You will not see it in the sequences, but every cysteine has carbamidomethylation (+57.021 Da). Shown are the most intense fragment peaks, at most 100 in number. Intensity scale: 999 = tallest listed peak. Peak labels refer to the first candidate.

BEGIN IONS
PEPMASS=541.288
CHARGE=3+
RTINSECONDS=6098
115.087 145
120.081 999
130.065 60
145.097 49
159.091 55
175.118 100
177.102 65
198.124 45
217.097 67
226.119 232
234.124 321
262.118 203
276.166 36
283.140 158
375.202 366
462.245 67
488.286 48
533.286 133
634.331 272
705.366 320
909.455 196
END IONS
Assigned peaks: y1 +R 175.12, y2 +T 276.17, y3 +W 462.25, y4 +A 533.29, y5 +T 634.33, y6 +A 705.37, y8 +GF 909.46, b2 +NF 262.12, b3 +L 375.20, b4 +I 488.29, a2 234.12, internal PQ-28 198.12, internal PQ 226.12, internal PQG 283.14, F immonium 120.08, W immonium 159.09
Putative peptide: NFLIPQGFATAWTR
Reliability: near certain
Could also be: -
Modifications: none
Chemical formula: C77H112N20O19
Monoisotopic mass: 1620.8413 Da
From protein: 50S ribosomal protein L9 (rplI, A0ACD4B6M7)
Protein positions: 29-42
Precursor neutral mass: 1620.842 Da

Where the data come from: Organism of origin: Microbacterium sp. The sample: strain: HG3. Digestion protease: trypsin. MS/MS acquired on Q Exactive HF.